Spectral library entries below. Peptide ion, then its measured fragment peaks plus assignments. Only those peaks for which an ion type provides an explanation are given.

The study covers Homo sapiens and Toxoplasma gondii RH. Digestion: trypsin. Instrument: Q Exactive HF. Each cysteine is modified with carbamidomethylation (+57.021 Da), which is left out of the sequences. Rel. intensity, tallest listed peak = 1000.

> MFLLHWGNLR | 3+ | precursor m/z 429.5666
- 104.053:14 Imm-M
- 110.072:39 Imm-H
- 120.081:31 Imm-F
- 159.092:12 Imm-W
- 175.119:23 y1
- 223.155:13 LH-CO internal
- 233.165:48 FL-CO internal
- 251.122:61 a2
- 251.151:34 LH internal
- 261.160:27 FL internal
- 279.118:12 b2
- 296.151:19 HW-CO internal
- 314.665:12 y5-NH3^2
- 324.147:22 HW internal
- 358.153:18 WGN internal
- 364.236:35 LLH internal
- 391.707:238 y6^2
- 442.242:17 y4-NH3
- 448.249:32 y7^2
- 459.268:239 y4
- 504.792:14 y8^2
- 578.322:14 y9^2
- 628.325:63 y5-NH3
- 645.348:1000 y5
- 765.375:40 y6-NH3
- 782.407:625 y6
- 895.490:338 y7
Match probability: 99%

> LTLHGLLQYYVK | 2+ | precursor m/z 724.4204
- 136.076:126 Imm-Y
- 560.813:427 y9^2
- 572.311:137 y4
- 617.378:154 b6-H2O
- 635.389:160 b6
- 748.468:197 b7
- 813.450:214 y6
- 876.537:703 b8
- 983.558:1000 y8
- 1011.601:99 a9
- 1039.585:500 b9
- 1120.613:426 y9
Match probability: 99%

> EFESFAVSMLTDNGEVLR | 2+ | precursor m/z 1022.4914
- 249.124:17 a2
- 259.108:14 b2-H2O
- 277.118:20 b2
- 346.142:17 FES-H2O internal
- 364.151:11 FES internal
- 387.271:13 y3
- 388.148:11 b3-H2O
- 475.185:28 b4-H2O
- 573.335:12 y5
- 687.382:158 y6
- 802.408:73 y7
- 903.455:195 y8
- 1016.539:277 y9
- 1147.577:247 y10
- 1234.611:1000 y11
- 1333.681:463 y12
- 1404.718:441 y13
- 1638.821:104 y15
Match probability: 99%

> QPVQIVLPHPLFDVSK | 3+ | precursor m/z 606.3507
- 120.081:31 Imm-F
- 228.134:26 VQ internal
- 234.145:29 y2
- 235.120:56 PH internal
- 325.188:35 b3
- 333.212:31 y3
- 436.220:45 b4-NH3
- 448.236:37 y4
- 471.757:69 y8^2
- 473.241:133 PLFD internal
- 497.795:28 b9-H2O^2
- 548.315:84 b5-H2O
- 572.309:42 PLFDV internal
- 595.306:46 y5
- 647.386:183 b6-H2O
- 733.914:143 b13-H2O^2
- 760.472:445 b7-H2O
- 805.447:1000 y7
- 925.491:48 y8-NH3
- 942.504:152 y8
- 994.578:99 b9-H2O
- 1039.565:585 y9
Match probability: 99%

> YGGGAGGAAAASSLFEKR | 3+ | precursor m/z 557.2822
- 136.076:173 Imm-Y
- 175.120:108 y1
- 201.124:74 SL internal
- 303.214:66 y2
- 579.328:177 y4
- 632.835:91 y13^2
- 692.412:108 y5
- 761.439:195 y6-H2O
- 779.448:270 y6
- 866.475:765 y7
- 937.513:1000 y8
- 1008.550:931 y9
- 1079.584:827 y10
Match probability: 99%